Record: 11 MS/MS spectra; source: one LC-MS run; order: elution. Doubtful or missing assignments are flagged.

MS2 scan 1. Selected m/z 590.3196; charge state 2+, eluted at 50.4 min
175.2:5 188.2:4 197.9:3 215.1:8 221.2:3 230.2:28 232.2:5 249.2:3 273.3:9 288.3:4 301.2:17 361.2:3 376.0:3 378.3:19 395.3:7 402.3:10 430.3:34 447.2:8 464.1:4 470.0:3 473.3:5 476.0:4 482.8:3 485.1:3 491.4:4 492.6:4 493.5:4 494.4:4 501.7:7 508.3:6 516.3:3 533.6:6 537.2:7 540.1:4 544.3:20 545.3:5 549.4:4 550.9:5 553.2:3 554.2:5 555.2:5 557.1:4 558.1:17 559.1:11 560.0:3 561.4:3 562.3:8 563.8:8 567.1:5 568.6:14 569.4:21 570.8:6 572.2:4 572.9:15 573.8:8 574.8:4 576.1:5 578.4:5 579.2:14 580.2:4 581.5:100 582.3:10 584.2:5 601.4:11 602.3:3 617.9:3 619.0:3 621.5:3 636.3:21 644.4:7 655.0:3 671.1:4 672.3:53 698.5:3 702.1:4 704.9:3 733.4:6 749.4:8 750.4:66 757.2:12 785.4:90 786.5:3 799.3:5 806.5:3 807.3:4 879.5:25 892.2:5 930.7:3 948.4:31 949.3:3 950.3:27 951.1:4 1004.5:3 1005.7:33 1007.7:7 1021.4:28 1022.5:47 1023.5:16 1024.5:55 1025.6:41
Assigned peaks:
y1	175.2
y2	232.2
y3	395.3
y4	508.3
y5	579.2
y6	636.3
y7	750.4
y8	879.5
b1	301.2
b2	430.3
b3	544.3
b4	601.4
b5	672.3
b6	785.4
b7	948.4
b8	1005.7
y2-NH3	215.1
y5-NH3	562.3
a1	273.3
a2	402.3
a3	516.3
a5	644.4
parent-H2O^2+	581.5
b3 isotope	545.3
y5 isotope	580.2
b4 isotope	602.3
b6 isotope	786.5
b7 isotope	949.3
Best candidate: [TMT6plex]-AENGALYGR (confidence 0.99)
Formula: C48[13C]4H83N14[15N]O16; Protein: Profilin (PAPYR_7063, A0ABQ8UHU8); Residues the ladder does not order: none

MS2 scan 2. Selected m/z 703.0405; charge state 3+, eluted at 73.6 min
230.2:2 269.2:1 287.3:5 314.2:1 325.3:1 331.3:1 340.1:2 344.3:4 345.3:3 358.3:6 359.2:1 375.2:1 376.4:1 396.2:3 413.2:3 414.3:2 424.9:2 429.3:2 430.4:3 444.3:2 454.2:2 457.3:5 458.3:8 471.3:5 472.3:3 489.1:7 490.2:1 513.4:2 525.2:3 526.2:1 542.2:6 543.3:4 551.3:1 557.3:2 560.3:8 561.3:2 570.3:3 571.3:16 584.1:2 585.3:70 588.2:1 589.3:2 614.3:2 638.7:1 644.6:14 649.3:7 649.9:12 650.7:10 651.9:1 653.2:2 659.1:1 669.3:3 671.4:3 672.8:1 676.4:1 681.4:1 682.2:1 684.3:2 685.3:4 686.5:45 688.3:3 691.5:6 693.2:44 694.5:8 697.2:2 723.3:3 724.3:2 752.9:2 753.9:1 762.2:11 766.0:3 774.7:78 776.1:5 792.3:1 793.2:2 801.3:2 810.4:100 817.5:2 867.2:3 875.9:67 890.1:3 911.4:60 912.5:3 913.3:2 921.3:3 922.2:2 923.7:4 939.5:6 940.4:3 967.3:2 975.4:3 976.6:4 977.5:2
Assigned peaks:
y10^2+	693.2
y11^2+	774.7
y13^2+	875.9
y14^2+	911.4
b3	287.3
b5	489.1
b6	560.3
b7	723.3
b9	939.5
b12^2+	762.2
b15^2+	923.7
y15-H2O^3+	644.6
b6-H2O	542.2
y5 or y8^2+	585.3
b5 isotope	490.2
b6 isotope	561.3
b7 isotope	724.3
b9 isotope	940.4
Best candidate: TGQAMAYSEPEK[TMT6plex]PIISR (confidence 0.99)
Formula: C89[13C]4H152N23[15N]O29S; Protein: leucine--tRNA ligase (PAPYR_1880, A0ABQ8URH5); Residues the ladder does not order: T1-Q3, S8-E9, P10-K12, P13-I15, S16-R17

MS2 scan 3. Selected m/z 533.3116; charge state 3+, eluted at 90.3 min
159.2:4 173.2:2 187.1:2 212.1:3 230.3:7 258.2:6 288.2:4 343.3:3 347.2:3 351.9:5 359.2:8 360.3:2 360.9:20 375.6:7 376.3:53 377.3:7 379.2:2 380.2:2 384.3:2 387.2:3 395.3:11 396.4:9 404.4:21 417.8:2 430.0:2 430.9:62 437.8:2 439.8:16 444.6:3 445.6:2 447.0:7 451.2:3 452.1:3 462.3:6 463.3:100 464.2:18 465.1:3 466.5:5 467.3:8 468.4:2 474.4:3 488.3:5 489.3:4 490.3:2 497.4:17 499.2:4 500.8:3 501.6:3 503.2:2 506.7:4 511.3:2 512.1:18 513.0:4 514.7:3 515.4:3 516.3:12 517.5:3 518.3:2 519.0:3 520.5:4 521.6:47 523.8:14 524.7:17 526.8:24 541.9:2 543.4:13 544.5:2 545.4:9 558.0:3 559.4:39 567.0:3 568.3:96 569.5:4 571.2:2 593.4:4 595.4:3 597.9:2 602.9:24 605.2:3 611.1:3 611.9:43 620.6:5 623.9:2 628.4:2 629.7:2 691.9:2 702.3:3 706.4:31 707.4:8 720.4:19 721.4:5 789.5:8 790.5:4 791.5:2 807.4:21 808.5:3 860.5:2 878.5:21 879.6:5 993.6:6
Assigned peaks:
y1	376.3
y2	463.3
y5	720.4
y5^2+	360.9
y10^2+	628.4
b1	343.3
b3	543.4
b4	706.4
b5	807.4
b5^2+	404.4
b6	878.5
b6^2+	439.8
b7	993.6
b7^2+	497.4
b9^2+	568.3
b10^2+	611.9
y1-NH3	359.2
y3-H2O	516.3
b5-H2O^2+	395.3
b6-H2O	860.5
b6-H2O^2+	430.9
b8-H2O^2+	523.8
b9-H2O^2+	559.4
b10-H2O^2+	602.9
a3	515.4
y1-NH3 isotope	360.3
y1 isotope	377.3
y2 isotope	464.2
y3-H2O isotope	517.5
b3 isotope	544.5
b4 isotope	707.4
y5 isotope	721.4
b5 isotope	808.5
b6 isotope	879.6
Best candidate: [TMT6plex]-LTVYTAN[Deamidated]AASK[TMT6plex] (confidence 0.99)
Formula: C66[13C]8H122N14[15N]2O22; Protein: MIP plasma membrane transporter (PAPYR_2035, A0ABQ8UVS4); Residues the ladder does not order: T2-V3

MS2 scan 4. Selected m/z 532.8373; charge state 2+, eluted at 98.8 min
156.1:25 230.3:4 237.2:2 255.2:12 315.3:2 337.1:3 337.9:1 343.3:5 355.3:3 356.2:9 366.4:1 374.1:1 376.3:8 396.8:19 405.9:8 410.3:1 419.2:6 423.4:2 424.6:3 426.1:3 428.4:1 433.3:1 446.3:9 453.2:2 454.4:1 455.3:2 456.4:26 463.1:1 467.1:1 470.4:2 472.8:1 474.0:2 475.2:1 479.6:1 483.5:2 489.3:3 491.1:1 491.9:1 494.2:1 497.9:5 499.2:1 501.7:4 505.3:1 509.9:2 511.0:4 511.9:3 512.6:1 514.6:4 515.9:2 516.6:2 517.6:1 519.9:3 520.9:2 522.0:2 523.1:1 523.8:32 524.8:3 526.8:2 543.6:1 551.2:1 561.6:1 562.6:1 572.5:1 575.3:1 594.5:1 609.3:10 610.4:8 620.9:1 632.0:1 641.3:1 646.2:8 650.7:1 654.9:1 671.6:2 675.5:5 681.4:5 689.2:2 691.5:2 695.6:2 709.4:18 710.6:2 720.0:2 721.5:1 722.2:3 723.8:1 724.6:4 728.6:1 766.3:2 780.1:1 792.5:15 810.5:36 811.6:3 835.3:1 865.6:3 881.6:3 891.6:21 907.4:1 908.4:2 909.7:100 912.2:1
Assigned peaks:
y1	156.1
y2	255.2
y3	356.2
y4	455.3
y6	609.3
b1	343.3
b2	456.4
b4	610.4
b5	709.4
b6	810.5
b7	909.7
y2-H2O	237.2
b6-H2O	792.5
b7-H2O	891.6
a7	881.6
parent-H2O^2+	523.8
b5 isotope	710.6
b6 isotope	811.6
Best candidate: [TMT6plex]-LLPGVTVH (confidence 0.99)
Formula: C47[13C]4H86N11[15N]O12; Protein: Phosphoglycerate kinase (PGK, A0SNX2); Residues the ladder does not order: P3-G4

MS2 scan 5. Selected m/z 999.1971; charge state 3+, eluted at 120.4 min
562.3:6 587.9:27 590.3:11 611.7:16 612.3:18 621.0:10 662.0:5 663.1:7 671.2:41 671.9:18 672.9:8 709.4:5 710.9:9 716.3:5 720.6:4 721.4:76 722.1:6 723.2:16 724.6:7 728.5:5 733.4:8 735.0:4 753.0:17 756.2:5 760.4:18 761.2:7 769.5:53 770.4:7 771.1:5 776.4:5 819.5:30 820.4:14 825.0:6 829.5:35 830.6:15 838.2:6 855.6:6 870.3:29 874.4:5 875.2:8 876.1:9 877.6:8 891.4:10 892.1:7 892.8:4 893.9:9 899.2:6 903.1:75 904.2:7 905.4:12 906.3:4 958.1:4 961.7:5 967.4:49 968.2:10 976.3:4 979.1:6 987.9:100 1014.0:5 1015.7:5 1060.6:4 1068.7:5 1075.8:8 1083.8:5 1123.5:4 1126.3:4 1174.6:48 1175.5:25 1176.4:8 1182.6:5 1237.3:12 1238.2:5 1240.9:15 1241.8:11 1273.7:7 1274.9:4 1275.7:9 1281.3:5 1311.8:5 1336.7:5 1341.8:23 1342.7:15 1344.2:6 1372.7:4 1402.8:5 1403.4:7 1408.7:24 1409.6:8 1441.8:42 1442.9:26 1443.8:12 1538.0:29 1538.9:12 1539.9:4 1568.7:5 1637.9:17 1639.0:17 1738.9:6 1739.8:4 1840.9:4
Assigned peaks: no ion series assigned
Best candidate: no reliable match

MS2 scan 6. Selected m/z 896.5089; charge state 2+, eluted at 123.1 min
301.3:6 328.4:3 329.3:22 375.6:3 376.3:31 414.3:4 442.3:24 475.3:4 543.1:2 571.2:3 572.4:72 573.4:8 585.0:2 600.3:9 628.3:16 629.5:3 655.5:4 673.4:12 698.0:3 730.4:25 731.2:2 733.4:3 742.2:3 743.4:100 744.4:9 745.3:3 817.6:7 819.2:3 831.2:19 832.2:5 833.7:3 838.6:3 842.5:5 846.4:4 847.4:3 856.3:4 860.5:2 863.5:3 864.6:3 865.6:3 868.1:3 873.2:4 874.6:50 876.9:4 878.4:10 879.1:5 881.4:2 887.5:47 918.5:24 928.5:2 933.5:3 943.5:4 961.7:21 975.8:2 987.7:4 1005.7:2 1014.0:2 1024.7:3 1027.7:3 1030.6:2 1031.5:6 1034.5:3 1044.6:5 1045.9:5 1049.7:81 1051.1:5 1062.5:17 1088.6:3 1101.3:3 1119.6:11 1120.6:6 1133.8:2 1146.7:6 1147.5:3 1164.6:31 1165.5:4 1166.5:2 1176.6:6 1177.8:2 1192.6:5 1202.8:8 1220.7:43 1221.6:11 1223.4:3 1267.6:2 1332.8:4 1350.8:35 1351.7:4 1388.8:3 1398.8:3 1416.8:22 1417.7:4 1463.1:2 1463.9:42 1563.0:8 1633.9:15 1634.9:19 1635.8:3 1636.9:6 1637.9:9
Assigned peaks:
y1	376.3
y2	475.3
y3	572.4
y4	673.4
y5	730.4
y6	831.2
y7	918.5
y8	1049.7
y9	1164.6
y10	1350.8
y11	1463.9
b1	329.3
b2	442.3
b3	628.3
b4	743.4
b5	874.6
b6	961.7
b7	1062.5
b8	1119.6
b9	1220.7
b11	1416.8
y4-H2O	655.5
y8-H2O	1031.5
y9-H2O	1146.7
y10-H2O	1332.8
b6-H2O	943.5
b7-H2O	1044.6
b11-H2O	1398.8
a1	301.3
a2	414.3
a3	600.3
a5	846.4
parent-H2O^2+	887.5
y3 isotope	573.4
b3 isotope	629.5
y5 isotope	731.2
b4 isotope	744.4
y6 isotope	832.2
b8 isotope	1120.6
y9 isotope	1165.5
b9 isotope	1221.6
y10 isotope	1351.7
b11 isotope	1417.7
Best candidate: [TMT6plex]-VLWDMSTGTPVK[TMT6plex] (confidence 0.99)
Formula: C76[13C]8H136N16[15N]2O22S; Protein: Dipeptidyl aminopeptidase B (PAPYR_5203, A0ABQ8UI67); Residues the ladder does not order: none

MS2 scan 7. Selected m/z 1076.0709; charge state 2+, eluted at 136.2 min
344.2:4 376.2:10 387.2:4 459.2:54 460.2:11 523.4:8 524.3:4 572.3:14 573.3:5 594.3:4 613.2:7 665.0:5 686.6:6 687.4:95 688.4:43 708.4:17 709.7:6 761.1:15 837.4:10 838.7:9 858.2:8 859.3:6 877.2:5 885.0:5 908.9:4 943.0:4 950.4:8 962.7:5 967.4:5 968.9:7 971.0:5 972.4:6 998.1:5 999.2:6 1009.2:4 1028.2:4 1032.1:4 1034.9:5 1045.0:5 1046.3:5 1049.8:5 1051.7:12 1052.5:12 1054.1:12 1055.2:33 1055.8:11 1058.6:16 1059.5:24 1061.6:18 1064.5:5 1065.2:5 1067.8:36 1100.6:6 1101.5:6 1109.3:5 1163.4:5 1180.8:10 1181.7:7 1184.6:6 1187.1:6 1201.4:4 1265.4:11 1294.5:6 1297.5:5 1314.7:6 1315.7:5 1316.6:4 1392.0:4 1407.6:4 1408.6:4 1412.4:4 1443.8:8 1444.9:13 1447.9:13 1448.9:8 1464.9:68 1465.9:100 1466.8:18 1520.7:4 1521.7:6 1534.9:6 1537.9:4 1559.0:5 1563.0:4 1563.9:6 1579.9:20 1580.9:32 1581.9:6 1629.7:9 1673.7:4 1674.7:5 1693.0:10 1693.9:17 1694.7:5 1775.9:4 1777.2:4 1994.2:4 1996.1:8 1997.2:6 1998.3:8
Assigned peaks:
y1	376.2
y2	523.4
y3	594.3
y4	708.4
y5	837.4
y6	950.4
y7	1051.7
y8	1180.8
y11	1464.9
y12	1579.9
y13	1693.0
b1	344.2
b2	459.2
b3	572.3
b4	687.4
b8	1100.6
b9	1201.4
b10	1314.7
b11	1443.8
b14	1775.9
y11-NH3	1447.9
b9-NH3	1184.6
b10-NH3	1297.5
b2 isotope	460.2
b3 isotope	573.3
b4 isotope	688.4
y8 isotope	1181.7
b10 isotope	1315.7
y11-NH3 isotope	1448.9
Best candidate: [TMT6plex]-NDIN[Deamidated]GNIETLENAFK[TMT6plex] (confidence 0.90)
Formula: C88[13C]8H153N21[15N]2O32; Protein: Glycolipid transfer protein (PAPYR_5931, A0ABQ8UIY4); Residues the ladder does not order: G5-I7

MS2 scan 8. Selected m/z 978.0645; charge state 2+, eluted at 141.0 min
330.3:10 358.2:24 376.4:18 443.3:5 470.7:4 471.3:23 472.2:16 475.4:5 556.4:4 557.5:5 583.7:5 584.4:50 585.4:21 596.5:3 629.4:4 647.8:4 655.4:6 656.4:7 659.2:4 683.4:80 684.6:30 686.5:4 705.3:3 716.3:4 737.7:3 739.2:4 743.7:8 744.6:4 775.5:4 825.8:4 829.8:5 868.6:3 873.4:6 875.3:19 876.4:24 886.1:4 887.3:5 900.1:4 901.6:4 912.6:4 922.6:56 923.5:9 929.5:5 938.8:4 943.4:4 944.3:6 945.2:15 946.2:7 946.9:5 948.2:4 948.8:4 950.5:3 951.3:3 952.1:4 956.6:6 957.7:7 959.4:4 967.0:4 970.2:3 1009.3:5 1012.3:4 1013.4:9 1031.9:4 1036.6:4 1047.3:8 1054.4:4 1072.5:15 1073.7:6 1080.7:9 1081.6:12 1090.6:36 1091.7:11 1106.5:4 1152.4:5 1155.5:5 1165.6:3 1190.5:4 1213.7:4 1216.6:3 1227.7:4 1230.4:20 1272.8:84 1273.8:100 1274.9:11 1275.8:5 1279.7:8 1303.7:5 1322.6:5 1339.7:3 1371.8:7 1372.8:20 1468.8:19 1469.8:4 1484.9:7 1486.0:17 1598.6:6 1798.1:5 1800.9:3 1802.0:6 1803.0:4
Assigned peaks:
y7	875.3
y11	1272.8
y12	1371.8
y13	1484.9
b2	358.2
b3	471.3
b4	584.4
b5	683.4
b9	1080.7
a2	330.3
a3	443.3
a4	556.4
a5	655.4
b4 isotope	585.4
b5 isotope	684.6
Best candidate: [TMT6plex]-GAILVPQGDMTLELIR (confidence 0.60)

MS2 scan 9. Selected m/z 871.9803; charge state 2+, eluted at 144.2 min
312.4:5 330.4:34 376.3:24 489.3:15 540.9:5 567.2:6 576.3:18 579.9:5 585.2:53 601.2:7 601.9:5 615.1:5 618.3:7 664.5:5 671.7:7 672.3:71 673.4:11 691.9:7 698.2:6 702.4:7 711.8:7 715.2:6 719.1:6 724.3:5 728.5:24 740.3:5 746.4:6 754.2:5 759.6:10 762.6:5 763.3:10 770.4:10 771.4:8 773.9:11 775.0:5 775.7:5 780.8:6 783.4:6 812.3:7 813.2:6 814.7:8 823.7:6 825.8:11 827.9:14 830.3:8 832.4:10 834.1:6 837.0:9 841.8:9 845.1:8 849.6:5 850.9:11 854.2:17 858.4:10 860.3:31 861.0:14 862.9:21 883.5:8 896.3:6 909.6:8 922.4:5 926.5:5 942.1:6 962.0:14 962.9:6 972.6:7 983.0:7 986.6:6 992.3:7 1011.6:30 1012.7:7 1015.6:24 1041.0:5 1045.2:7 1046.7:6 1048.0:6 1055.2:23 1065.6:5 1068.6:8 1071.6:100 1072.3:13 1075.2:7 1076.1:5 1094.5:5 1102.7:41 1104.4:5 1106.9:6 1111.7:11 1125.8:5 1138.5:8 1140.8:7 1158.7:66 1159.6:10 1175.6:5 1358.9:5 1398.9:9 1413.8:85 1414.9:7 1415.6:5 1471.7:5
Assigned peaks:
y6	585.2
y7	672.3
y10	1015.6
b4	728.5
b6	972.6
b7	1071.6
b8	1158.7
b11	1413.8
b8-H2O	1140.8
y3 or a1	330.4
parent-H2O^2+	862.9
y7 isotope	673.4
b8 isotope	1159.6
b11 isotope	1414.9
Best candidate: [TMT6plex]-QEQLPFVSPSAPTL (confidence 0.99)
Formula: C77[13C]4H128N17[15N]O24; Protein: Uncharacterized protein (PAPYR_7429, A0ABQ8UD02); Residues the ladder does not order: Q1-L4, P5-F6, P9-A11, P12-L14

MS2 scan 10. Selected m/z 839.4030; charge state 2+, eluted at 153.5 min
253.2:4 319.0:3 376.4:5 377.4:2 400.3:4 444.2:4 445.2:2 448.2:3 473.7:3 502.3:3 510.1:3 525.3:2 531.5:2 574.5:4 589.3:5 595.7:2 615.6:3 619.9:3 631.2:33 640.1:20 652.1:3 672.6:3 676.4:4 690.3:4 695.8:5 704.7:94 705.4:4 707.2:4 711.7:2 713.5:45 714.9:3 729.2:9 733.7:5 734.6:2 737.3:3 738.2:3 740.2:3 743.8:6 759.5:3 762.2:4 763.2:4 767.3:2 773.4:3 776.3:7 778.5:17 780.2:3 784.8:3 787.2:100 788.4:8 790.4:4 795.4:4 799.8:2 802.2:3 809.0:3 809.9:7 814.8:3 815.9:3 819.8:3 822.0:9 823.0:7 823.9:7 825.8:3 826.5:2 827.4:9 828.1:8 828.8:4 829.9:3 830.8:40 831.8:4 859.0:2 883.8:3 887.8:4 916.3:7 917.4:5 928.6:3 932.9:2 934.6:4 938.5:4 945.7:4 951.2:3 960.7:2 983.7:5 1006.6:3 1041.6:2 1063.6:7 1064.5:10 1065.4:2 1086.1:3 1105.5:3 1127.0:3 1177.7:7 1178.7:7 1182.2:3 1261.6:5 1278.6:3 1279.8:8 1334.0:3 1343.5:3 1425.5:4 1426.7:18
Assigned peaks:
y2	253.2
y3	400.3
b7-H2O	827.4
b11-NH3	1261.6
parent-H2O^2+	830.8
Best candidate: [TMT6plex]-TIGGGDDAFNTFFS (confidence 0.65)

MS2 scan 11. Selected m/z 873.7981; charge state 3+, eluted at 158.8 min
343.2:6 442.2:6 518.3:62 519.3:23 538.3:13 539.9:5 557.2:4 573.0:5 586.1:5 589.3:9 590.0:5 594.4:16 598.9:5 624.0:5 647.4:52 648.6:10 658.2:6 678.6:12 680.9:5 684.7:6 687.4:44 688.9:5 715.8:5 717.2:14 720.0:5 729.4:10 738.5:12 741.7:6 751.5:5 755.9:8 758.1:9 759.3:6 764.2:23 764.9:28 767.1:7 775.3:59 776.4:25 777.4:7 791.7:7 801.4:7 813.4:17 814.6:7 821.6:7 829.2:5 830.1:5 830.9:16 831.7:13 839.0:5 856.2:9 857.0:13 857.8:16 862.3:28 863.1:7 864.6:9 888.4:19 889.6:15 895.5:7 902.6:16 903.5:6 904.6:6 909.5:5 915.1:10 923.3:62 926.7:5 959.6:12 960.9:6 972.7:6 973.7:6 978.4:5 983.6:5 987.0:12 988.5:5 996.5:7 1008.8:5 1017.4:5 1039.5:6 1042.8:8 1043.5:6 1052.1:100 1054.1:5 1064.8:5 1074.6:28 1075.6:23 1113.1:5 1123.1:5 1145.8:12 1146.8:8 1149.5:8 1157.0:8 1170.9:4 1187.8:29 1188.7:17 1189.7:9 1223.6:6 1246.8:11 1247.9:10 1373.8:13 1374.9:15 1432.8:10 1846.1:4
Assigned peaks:
y4	518.3
y5	647.4
y6	775.3
y7	888.4
y8	959.6
y10	1145.8
y11	1246.8
y11^2+	624.0
y12	1432.8
y12^2+	717.2
y16	1846.1
b1	343.2
b2	442.2
b3	589.3
b6	902.6
b9	1187.8
b9^2+	594.4
b10	1373.8
b10^2+	687.4
b13^2+	830.9
b16^2+	987.0
b10-H2O^2+	678.6
b15^2+ or y16^2+	923.3
y9 or b8	1074.6
y4 isotope	519.3
y6 isotope	776.4
b6 isotope	903.5
y10 isotope	1146.8
b9 isotope	1188.7
y11 isotope	1247.9
Best candidate: [TMT6plex]-LVFANQN[Deamidated]GIWTADAIQEPVFR (confidence 0.85); else [TMT6plex]-LVFAN[Deamidated]QNGIWTADAIQEPVFR (confidence 0.05); else [TMT6plex]-LVFANQ[Deamidated]NGIWTADAIQEPVFR (confidence 0.05)
The peaks do not settle the modification site.
Formula: C118[13C]4H184N29[15N]O34; Protein: Uncharacterized protein (PAPYR_5842, A0ABQ8UM70); Residues the ladder does not order: A4-N5, N7-I9, A12-D13, P18-R21

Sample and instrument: The biological source of the sample is Paratrimastix pyriformis. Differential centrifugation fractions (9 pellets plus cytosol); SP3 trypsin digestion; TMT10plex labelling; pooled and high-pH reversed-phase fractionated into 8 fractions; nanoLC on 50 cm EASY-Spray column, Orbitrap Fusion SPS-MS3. Recorded for this sample: material: cells; tmt channels: differential centrifugation subcellular fractions (LOPIT). Digestion was done with trypsin. Peptides were fragmented with CID and the spectra were recorded on Orbitrap Fusion. The fragment scans are low resolution (about ±0.5 m/z).